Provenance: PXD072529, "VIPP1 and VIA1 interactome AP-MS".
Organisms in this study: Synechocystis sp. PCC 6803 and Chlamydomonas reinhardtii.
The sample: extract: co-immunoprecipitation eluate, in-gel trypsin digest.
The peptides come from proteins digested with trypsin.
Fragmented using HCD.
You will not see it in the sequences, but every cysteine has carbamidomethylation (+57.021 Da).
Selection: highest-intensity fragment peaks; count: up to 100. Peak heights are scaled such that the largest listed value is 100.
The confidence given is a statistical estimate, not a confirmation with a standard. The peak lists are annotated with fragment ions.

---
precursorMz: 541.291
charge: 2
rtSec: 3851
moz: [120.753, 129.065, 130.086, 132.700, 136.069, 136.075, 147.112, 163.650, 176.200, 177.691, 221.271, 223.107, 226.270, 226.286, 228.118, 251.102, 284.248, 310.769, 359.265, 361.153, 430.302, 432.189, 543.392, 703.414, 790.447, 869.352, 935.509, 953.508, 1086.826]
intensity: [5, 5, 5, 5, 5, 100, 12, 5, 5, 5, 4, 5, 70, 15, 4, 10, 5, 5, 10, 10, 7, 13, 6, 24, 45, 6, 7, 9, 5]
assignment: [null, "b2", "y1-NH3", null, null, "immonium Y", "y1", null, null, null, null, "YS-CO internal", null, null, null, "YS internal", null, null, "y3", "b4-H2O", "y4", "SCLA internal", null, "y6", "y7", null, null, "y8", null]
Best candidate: GAYSCLALVK (near certain, 99%)
PTMs: only the fixed ones
Matched intensity: 62%
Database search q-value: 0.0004
Species: Chlamydomonas reinhardtii